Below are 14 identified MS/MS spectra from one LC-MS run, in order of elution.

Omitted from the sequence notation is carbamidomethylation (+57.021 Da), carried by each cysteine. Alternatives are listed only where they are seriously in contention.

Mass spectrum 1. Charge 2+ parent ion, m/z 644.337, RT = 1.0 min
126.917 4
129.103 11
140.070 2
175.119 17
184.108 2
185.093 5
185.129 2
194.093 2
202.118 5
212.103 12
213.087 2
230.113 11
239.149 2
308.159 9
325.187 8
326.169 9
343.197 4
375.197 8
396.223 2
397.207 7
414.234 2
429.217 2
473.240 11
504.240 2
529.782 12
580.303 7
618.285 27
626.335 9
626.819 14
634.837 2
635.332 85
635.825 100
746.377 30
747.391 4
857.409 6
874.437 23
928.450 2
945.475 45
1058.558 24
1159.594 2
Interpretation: QTIAQKNEAER (firm)
Modified residues: none | Molecular formula: C52H90N18O20 | Share of listed intensity explained: 87%
Explained peaks:
126.917 4 ?
129.103 11 ?
140.070 2 ?
175.119 17 y(1)
184.108 2 ?
185.093 5 ?
185.129 2 int(IA)
194.093 2 ?
202.118 5 a(2)
212.103 12 b(2)-H2O
213.087 2 b(2)-NH3
230.113 11 b(2)
239.149 2 ?
308.159 9 ?
325.187 8 b(3)-H2O
326.169 9 b(3)-NH3
343.197 4 b(3)
375.197 8 y(3)
396.223 2 b(4)-H2O
397.207 7 b(4)-NH3
414.234 2 b(4)
429.217 2 ?
473.240 11 y(8)^2
504.240 2 y(4)
529.782 12 y(9)^2
580.303 7 y(10)^2
618.285 27 y(5)
626.335 9 ?
626.819 14 ?
634.837 2 ?
635.332 85 parent-H2O^2
635.825 100 parent-NH3^2
746.377 30 y(6)
747.391 4 ?
857.409 6 y(7)-NH3
874.437 23 y(7)
928.450 2 y(8)-NH3
945.475 45 y(8)
1058.558 24 y(9)
1159.594 2 y(10)

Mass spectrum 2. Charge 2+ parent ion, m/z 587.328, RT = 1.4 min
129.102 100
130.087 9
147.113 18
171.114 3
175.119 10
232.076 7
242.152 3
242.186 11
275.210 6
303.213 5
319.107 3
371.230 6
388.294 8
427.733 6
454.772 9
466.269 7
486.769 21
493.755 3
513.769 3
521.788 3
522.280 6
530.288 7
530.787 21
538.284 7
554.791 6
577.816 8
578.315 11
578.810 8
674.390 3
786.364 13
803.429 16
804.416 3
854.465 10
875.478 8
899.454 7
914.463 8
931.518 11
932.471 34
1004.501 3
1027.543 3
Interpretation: LKENDADIKK (firm)
Modified residues: none | Molecular formula: C50H88N14O18 | Share of listed intensity explained: 66%
Explained peaks:
129.102 100 y(1)-H2O
130.087 9 y(1)-NH3
147.113 18 y(1)
171.114 3 ?
175.119 10 ?
232.076 7 ?
242.152 3 ?
242.186 11 b(2)
275.210 6 y(2)
303.213 5 ?
319.107 3 ?
371.230 6 b(3)
388.294 8 y(3)
427.733 6 ?
454.772 9 ?
466.269 7 ?
486.769 21 ?
493.755 3 ?
513.769 3 ?
521.788 3 y(9)-H2O^2
522.280 6 y(9)-NH3^2
530.288 7 ?
530.787 21 y(9)^2
538.284 7 ?
554.791 6 ?
577.816 8 ?
578.315 11 parent-H2O^2
578.810 8 parent-NH3^2
674.390 3 ?
786.364 13 b(7)
803.429 16 y(7)
804.416 3 ?
854.465 10 ?
875.478 8 ?
899.454 7 b(8)
914.463 8 y(8)-H2O
931.518 11 ?
932.471 34 y(8)
1004.501 3 ?
1027.543 3 b(9)

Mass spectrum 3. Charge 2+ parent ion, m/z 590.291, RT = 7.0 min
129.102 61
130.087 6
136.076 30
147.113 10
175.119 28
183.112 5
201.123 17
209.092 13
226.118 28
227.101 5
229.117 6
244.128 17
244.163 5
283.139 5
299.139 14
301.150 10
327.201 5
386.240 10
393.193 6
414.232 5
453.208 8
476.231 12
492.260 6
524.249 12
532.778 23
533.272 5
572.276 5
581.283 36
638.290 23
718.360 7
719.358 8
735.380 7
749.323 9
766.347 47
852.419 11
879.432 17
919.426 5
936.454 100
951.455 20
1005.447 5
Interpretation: DKGIQNAYDR (firm)
Modified residues: none | Molecular formula: C49H78N16O18 | Share of listed intensity explained: 64%
Explained peaks:
129.102 61 ?
130.087 6 ?
136.076 30 imm. Y
147.113 10 ?
175.119 28 y(1)
183.112 5 ?
201.123 17 ?
209.092 13 ?
226.118 28 b(2)-H2O
227.101 5 b(2)-NH3
229.117 6 ?
244.128 17 b(2)
244.163 5 ?
283.139 5 b(3)-H2O
299.139 14 ?
301.150 10 b(3)
327.201 5 ?
386.240 10 a(4)
393.193 6 ?
414.232 5 b(4)
453.208 8 y(3)
476.231 12 ?
492.260 6 ?
524.249 12 y(4)
532.778 23 y(9)^2
533.272 5 ?
572.276 5 ?
581.283 36 parent-H2O^2
638.290 23 y(5)
718.360 7 ?
719.358 8 ?
735.380 7 ?
749.323 9 y(6)-NH3
766.347 47 y(6)
852.419 11 ?
879.432 17 y(7)
919.426 5 y(8)-NH3
936.454 100 y(8)
951.455 20 ?
1005.447 5 ?

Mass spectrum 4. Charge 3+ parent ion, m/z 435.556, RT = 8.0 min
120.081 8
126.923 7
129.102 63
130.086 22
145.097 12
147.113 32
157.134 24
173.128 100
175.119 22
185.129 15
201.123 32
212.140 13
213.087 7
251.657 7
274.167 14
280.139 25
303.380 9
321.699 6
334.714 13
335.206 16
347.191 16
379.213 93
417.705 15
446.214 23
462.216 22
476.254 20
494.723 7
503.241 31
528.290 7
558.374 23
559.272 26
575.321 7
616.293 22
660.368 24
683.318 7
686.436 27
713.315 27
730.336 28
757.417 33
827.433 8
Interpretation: M[+15.9949]KSLVNGPDAEK (firm)
Modified residues: oxidation on M1 | Molecular formula: C54H93N15O20S | Share of listed intensity explained: 35%
Explained peaks:
120.081 8 ?
126.923 7 ?
129.102 63 y(1)-H2O
130.086 22 y(1)-NH3
145.097 12 ?
147.113 32 y(1)
157.134 24 ?
173.128 100 ?
175.119 22 ?
185.129 15 ?
201.123 32 ?
212.140 13 b(2)-CH4SO
213.087 7 ?
251.657 7 ?
274.167 14 ?
280.139 25 y(5)^2
303.380 9 ?
321.699 6 ?
334.714 13 ?
335.206 16 ?
347.191 16 y(3)
379.213 93 ?
417.705 15 ?
446.214 23 ?
462.216 22 y(4)
476.254 20 b(4)
494.723 7 ?
503.241 31 ?
528.290 7 ?
558.374 23 ?
559.272 26 y(5)
575.321 7 b(5)
616.293 22 y(6)
660.368 24 ?
683.318 7 ?
686.436 27 ?
713.315 27 y(7)-NH3
730.336 28 y(7)
757.417 33 ?
827.433 8 ?

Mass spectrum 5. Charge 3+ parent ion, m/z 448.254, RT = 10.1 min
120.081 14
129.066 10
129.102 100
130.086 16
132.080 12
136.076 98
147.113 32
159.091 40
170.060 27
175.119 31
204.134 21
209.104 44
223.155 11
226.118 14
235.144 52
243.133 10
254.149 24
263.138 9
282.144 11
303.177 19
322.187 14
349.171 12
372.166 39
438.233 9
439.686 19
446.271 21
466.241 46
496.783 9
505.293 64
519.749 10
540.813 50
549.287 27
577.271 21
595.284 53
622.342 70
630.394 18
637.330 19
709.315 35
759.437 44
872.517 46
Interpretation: VYAHIEAINKGK (firm)
Modified residues: none | Molecular formula: C61H99N17O17 | Share of listed intensity explained: 62%
Explained peaks:
120.081 14 ?
129.066 10 ?
129.102 100 y(1)-H2O
130.086 16 y(1)-NH3
132.080 12 ?
136.076 98 imm. Y
147.113 32 y(1)
159.091 40 ?
170.060 27 ?
175.119 31 ?
204.134 21 y(2)
209.104 44 int(AH)
223.155 11 ?
226.118 14 ?
235.144 52 a(2)
243.133 10 int(IE)
254.149 24 ?
263.138 9 b(2)
282.144 11 ?
303.177 19 ?
322.187 14 int(AHI)
349.171 12 ?
372.166 39 int(YAH)
438.233 9 ?
439.686 19 ?
446.271 21 y(4)
466.241 46 ?
496.783 9 y(9)-NH3^2
505.293 64 y(9)^2
519.749 10 ?
540.813 50 y(10)^2
549.287 27 ?
577.271 21 ?
595.284 53 ?
622.342 70 y(11)^2
630.394 18 y(6)
637.330 19 ?
709.315 35 ?
759.437 44 y(7)
872.517 46 y(8)

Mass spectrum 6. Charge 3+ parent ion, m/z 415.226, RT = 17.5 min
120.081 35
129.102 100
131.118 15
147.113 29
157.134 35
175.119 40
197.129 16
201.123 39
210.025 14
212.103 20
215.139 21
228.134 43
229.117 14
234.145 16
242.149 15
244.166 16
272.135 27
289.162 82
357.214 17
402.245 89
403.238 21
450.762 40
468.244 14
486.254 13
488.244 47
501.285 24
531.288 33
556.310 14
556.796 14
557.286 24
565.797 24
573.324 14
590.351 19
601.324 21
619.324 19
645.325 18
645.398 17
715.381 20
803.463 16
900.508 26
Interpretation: IKDLENELNR (firm)
Modified residues: none | Molecular formula: C52H90N16O19 | Share of listed intensity explained: 31%
Explained peaks:
120.081 35 ?
129.102 100 ?
131.118 15 ?
147.113 29 ?
157.134 35 ?
175.119 40 y(1)
197.129 16 ?
201.123 39 ?
210.025 14 ?
212.103 20 ?
215.139 21 ?
228.134 43 ?
229.117 14 ?
234.145 16 ?
242.149 15 ?
244.166 16 ?
272.135 27 y(2)-NH3
289.162 82 y(2)
357.214 17 b(3)
402.245 89 y(3)
403.238 21 ?
450.762 40 ?
468.244 14 ?
486.254 13 int(KDLE)
488.244 47 ?
501.285 24 ?
531.288 33 y(4)
556.310 14 ?
556.796 14 ?
557.286 24 ?
565.797 24 y(9)^2
573.324 14 ?
590.351 19 ?
601.324 21 ?
619.324 19 ?
645.325 18 y(5)
645.398 17 ?
715.381 20 ?
803.463 16 ?
900.508 26 ?

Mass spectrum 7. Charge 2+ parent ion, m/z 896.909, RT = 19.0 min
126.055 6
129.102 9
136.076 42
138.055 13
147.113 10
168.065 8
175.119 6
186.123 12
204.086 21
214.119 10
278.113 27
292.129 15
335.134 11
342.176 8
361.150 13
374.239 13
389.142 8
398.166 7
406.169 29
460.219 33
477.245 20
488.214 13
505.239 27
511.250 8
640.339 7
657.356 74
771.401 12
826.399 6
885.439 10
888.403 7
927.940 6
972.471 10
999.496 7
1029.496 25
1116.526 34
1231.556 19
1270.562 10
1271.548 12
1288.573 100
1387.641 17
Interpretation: AGYNVGDSGSNNPGENIK (firm)
Modified residues: none | Molecular formula: C73H113N23O30 | Share of listed intensity explained: 80%
Explained peaks:
126.055 6 ?
129.102 9 y(1)-H2O
136.076 42 imm. Y
138.055 13 ?
147.113 10 y(1)
168.065 8 ?
175.119 6 ?
186.123 12 int(NV-CO)
204.086 21 ?
214.119 10 int(NV)
278.113 27 int(YN)
292.129 15 b(3)
335.134 11 int(GYN)
342.176 8 ?
361.150 13 ?
374.239 13 y(3)
389.142 8 b(4)-NH3
398.166 7 int(NPGE)
406.169 29 b(4)
460.219 33 ?
477.245 20 a(5)
488.214 13 b(5)-NH3
505.239 27 b(5)
511.250 8 int(PGENI)
640.339 7 ?
657.356 74 y(6)
771.401 12 y(7)
826.399 6 ?
885.439 10 y(8)
888.403 7 ?
927.940 6 ?
972.471 10 y(9)
999.496 7 ?
1029.496 25 y(10)
1116.526 34 y(11)
1231.556 19 y(12)
1270.562 10 y(13)-H2O
1271.548 12 y(13)-NH3
1288.573 100 y(13)
1387.641 17 y(14)

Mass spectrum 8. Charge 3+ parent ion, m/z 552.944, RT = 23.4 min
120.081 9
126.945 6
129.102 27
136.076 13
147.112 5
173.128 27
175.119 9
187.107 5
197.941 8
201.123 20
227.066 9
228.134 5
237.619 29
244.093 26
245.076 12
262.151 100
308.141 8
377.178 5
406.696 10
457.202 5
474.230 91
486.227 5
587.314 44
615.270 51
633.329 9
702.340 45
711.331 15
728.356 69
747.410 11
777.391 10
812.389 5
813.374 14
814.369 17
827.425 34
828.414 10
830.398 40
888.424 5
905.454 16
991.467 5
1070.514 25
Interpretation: KNDQELVQDLPDSR (firm)
Modified residues: none | Molecular formula: C68H113N21O27 | Share of listed intensity explained: 74%
Explained peaks:
120.081 9 ?
126.945 6 ?
129.102 27 ?
136.076 13 ?
147.112 5 ?
173.128 27 ?
175.119 9 y(1)
187.107 5 ?
197.941 8 ?
201.123 20 ?
227.066 9 ?
228.134 5 int(VQ)
237.619 29 y(4)^2
244.093 26 int(DQ)
245.076 12 ?
262.151 100 y(2)
308.141 8 b(5)^2
377.178 5 y(3)
406.696 10 y(7)-H2O^2
457.202 5 y(4)-NH3
474.230 91 y(4)
486.227 5 b(4)
587.314 44 y(5)
615.270 51 b(5)
633.329 9 ?
702.340 45 y(6)
711.331 15 b(6)-NH3
728.356 69 b(6)
747.410 11 ?
777.391 10 ?
812.389 5 y(7)-H2O
813.374 14 y(7)-NH3
814.369 17 ?
827.425 34 b(7)
828.414 10 ?
830.398 40 y(7)
888.424 5 ?
905.454 16 ?
991.467 5 ?
1070.514 25 b(9)

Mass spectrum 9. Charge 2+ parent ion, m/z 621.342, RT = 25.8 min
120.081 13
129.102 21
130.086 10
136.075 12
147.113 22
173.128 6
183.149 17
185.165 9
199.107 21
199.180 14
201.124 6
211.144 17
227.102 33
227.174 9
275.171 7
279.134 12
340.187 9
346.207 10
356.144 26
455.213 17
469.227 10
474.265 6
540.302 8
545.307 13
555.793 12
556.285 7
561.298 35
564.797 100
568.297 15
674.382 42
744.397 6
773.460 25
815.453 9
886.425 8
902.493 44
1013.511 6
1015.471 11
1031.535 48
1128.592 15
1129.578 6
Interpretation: LPEEVLSQAQK (firm)
Modified residues: none | Molecular formula: C54H92N14O19 | Share of listed intensity explained: 79%
Explained peaks:
120.081 13 ?
129.102 21 y(1)-H2O
130.086 10 y(1)-NH3
136.075 12 ?
147.113 22 y(1)
173.128 6 int(LS-CO)
183.149 17 a(2)
185.165 9 ?
199.107 21 int(PE-CO)
199.180 14 ?
201.124 6 int(LS)
211.144 17 b(2)
227.102 33 int(PE)
227.174 9 ?
275.171 7 y(2)
279.134 12 ?
340.187 9 b(3)
346.207 10 y(3)
356.144 26 int(PEE)
455.213 17 int(PEEV)
469.227 10 b(4)
474.265 6 y(4)
540.302 8 a(5)
545.307 13 ?
555.793 12 y(10)-H2O^2
556.285 7 y(10)-NH3^2
561.298 35 y(5)
564.797 100 y(10)^2
568.297 15 b(5)
674.382 42 y(6)
744.397 6 ?
773.460 25 ?
815.453 9 ?
886.425 8 ?
902.493 44 y(8)
1013.511 6 ?
1015.471 11 ?
1031.535 48 y(9)
1128.592 15 y(10)
1129.578 6 ?

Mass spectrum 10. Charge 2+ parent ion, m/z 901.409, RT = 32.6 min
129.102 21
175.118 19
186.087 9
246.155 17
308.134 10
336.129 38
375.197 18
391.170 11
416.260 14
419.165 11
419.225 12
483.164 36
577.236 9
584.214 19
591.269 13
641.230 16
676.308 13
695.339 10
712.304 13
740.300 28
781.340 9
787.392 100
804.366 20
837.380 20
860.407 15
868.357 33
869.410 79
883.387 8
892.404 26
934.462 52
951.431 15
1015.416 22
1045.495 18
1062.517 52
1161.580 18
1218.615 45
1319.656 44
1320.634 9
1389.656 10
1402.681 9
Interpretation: [-17.0265]-QSHM[+15.9949]TGVQFPVTDEAR (firm)
Modified residues: cyclisation to pyroglutamate on the N-terminus and oxidation on M4 | Molecular formula: C76H116N22O27S | Share of listed intensity explained: 80%
Explained peaks:
129.102 21 ?
175.118 19 y(1)
186.087 9 ?
246.155 17 y(2)
308.134 10 a(3)
336.129 38 b(3)
375.197 18 y(3)
391.170 11 ?
416.260 14 ?
419.165 11 b(4)-CH4SO
419.225 12 ?
483.164 36 b(4)
577.236 9 b(6)-CH4SO
584.214 19 b(5)
591.269 13 y(5)
641.230 16 b(6)
676.308 13 ?
695.339 10 ?
712.304 13 a(7)
740.300 28 b(7)
781.340 9 ?
787.392 100 y(7)
804.366 20 ?
837.380 20 y(15)-NH3^2
860.407 15 ?
868.357 33 b(8)
869.410 79 parent-CH4SO^2
883.387 8 ?
892.404 26 parent-H2O^2
934.462 52 y(8)
951.431 15 b(9)-CH4SO
1015.416 22 ?
1045.495 18 y(9)-NH3
1062.517 52 y(9)
1161.580 18 y(10)
1218.615 45 y(11)
1319.656 44 y(12)
1320.634 9 ?
1389.656 10 ?
1402.681 9 y(13)-CH4SO

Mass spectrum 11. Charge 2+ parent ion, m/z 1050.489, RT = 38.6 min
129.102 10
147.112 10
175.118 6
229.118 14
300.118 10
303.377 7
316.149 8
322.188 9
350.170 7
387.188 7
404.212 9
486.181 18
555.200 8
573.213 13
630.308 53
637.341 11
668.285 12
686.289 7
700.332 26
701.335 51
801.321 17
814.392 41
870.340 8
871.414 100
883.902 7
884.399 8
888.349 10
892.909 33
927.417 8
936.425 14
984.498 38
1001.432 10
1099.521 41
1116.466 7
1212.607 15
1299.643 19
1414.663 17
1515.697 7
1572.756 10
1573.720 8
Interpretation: IDSPDGTDSLDLGPSPEQEK (firm)
Modified residues: none | Molecular formula: C87H138N22O38 | Share of listed intensity explained: 79%
Explained peaks:
129.102 10 y(1)-H2O
147.112 10 y(1)
175.118 6 ?
229.118 14 b(2)
300.118 10 int(DSP)
303.377 7 ?
316.149 8 b(3)
322.188 9 ?
350.170 7 ?
387.188 7 y(3)-NH3
404.212 9 y(3)
486.181 18 int(PDGTD)
555.200 8 ?
573.213 13 int(PDGTDS)
630.308 53 y(5)
637.341 11 ?
668.285 12 b(7)-H2O
686.289 7 ?
700.332 26 ?
701.335 51 ?
801.321 17 b(8)
814.392 41 y(7)
870.340 8 b(9)-H2O
871.414 100 y(8)
883.902 7 y(17)-H2O^2
884.399 8 y(17)-NH3^2
888.349 10 b(9)
892.909 33 y(17)^2
927.417 8 y(18)-H2O^2
936.425 14 y(18)^2
984.498 38 y(9)
1001.432 10 b(10)
1099.521 41 y(10)
1116.466 7 b(11)
1212.607 15 y(11)
1299.643 19 y(12)
1414.663 17 y(13)
1515.697 7 y(14)
1572.756 10 ?
1573.720 8 ?

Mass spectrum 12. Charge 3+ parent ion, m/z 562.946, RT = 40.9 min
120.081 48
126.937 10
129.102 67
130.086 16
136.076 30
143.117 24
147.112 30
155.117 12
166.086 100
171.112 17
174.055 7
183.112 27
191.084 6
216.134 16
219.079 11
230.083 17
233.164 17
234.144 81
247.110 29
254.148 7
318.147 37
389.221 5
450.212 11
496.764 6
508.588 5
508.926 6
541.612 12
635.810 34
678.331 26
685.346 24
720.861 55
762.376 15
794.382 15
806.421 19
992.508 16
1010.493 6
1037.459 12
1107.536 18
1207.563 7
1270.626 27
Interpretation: VM[+15.9949]AVYDSVKDITDSK (firm)
Modified residues: oxidation on M2 | Molecular formula: C72H119N17O27S | Share of listed intensity explained: 82%
Explained peaks:
120.081 48 ?
126.937 10 ?
129.102 67 y(1)-H2O
130.086 16 y(1)-NH3
136.076 30 imm. Y
143.117 24 int(AV-CO)
147.112 30 y(1)
155.117 12 ?
166.086 100 y(3)-H2O^2
171.112 17 int(AV)
174.055 7 ?
183.112 27 b(2)-CH4SO
191.084 6 int(M[+15.9949]A-CO)
216.134 16 y(2)-H2O
219.079 11 int(M[+15.9949]A)
230.083 17 ?
233.164 17 ?
234.144 81 y(2)
247.110 29 b(2)
254.148 7 b(3)-CH4SO
318.147 37 b(3)
389.221 5 ?
450.212 11 y(4)
496.764 6 y(9)^2
508.588 5 ?
508.926 6 ?
541.612 12 parent-CH4SO^3
635.810 34 y(11)^2
678.331 26 y(6)
685.346 24 y(12)^2
720.861 55 y(13)^2
762.376 15 y(14)-CH4SO^2
794.382 15 y(14)^2
806.421 19 y(7)
992.508 16 ?
1010.493 6 ?
1037.459 12 ?
1107.536 18 y(10)
1207.563 7 ?
1270.626 27 y(11)

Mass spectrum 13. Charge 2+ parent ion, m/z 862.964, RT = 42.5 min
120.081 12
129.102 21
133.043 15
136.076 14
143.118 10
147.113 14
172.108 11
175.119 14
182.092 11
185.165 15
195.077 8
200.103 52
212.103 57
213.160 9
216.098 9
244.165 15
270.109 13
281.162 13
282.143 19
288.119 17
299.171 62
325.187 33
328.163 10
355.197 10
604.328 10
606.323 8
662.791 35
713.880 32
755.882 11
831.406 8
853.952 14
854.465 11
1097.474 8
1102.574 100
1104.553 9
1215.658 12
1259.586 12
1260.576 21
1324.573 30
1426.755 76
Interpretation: QAVPNLPNSSIENTLK (good)
Modified residues: none | Molecular formula: C74H125N21O26 | Share of listed intensity explained: 64%
Explained peaks:
120.081 12 ?
129.102 21 y(1)-H2O
133.043 15 ?
136.076 14 ?
143.118 10 ?
147.113 14 y(1)
172.108 11 a(2)
175.119 14 ?
182.092 11 b(2)-H2O
185.165 15 ?
195.077 8 ?
200.103 52 b(2)
212.103 57 int(PN)
213.160 9 ?
216.098 9 int(NT)
244.165 15 ?
270.109 13 ?
281.162 13 b(3)-H2O
282.143 19 b(3)-NH3
288.119 17 ?
299.171 62 b(3)
325.187 33 int(PNL)
328.163 10 ?
355.197 10 ?
604.328 10 y(5)
606.323 8 b(6)-NH3
662.791 35 ?
713.880 32 y(13)^2
755.882 11 ?
831.406 8 ?
853.952 14 parent-H2O^2
854.465 11 ?
1097.474 8 ?
1102.574 100 y(10)
1104.553 9 ?
1215.658 12 y(11)
1259.586 12 ?
1260.576 21 ?
1324.573 30 ?
1426.755 76 y(13)

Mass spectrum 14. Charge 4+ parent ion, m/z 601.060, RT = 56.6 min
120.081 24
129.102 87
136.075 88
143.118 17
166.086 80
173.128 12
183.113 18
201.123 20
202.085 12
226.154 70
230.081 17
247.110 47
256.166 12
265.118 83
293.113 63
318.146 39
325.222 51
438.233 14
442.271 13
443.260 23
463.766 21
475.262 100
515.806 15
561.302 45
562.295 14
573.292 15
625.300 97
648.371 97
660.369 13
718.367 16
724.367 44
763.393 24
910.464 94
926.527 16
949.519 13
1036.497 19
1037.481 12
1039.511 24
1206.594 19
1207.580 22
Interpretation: VM[+15.9949]AVYNSVKDITDPKVPAYM[+15.9949]K (good)
Modified residues: oxidation on M2 and oxidation on M20 | Molecular formula: C107H173N25O33S2 | Share of listed intensity explained: 44%
Explained peaks:
120.081 24 ?
129.102 87 y(1)-H2O
136.075 88 imm. Y
143.118 17 ?
166.086 80 ?
173.128 12 ?
183.113 18 b(2)-CH4SO
201.123 20 ?
202.085 12 ?
226.154 70 ?
230.081 17 ?
247.110 47 b(2)
256.166 12 ?
265.118 83 ?
293.113 63 ?
318.146 39 b(3)
325.222 51 int(PKV)
438.233 14 ?
442.271 13 ?
443.260 23 y(8)-CH4SO^2
463.766 21 ?
475.262 100 y(8)^2
515.806 15 ?
561.302 45 y(5)-CH4SO
562.295 14 ?
573.292 15 ?
625.300 97 y(5)
648.371 97 ?
660.369 13 y(6)-CH4SO
718.367 16 ?
724.367 44 y(6)
763.393 24 ?
910.464 94 ?
926.527 16 ?
949.519 13 y(8)
1036.497 19 ?
1037.481 12 ?
1039.511 24 ?
1206.594 19 ?
1207.580 22 ?
Probable second peptide in the scan: YEFDPLGFSK, 2+, precursor 601.79. Ions: 293.11 [b(2)] | 438.23 [y(4)] | 648.37 [y(6)] | 763.39 [y(7)] | 910.46 [y(8)] | 1039.51 [y(9)]

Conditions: Digest: trypsin. Peptide fragmentation: HCD.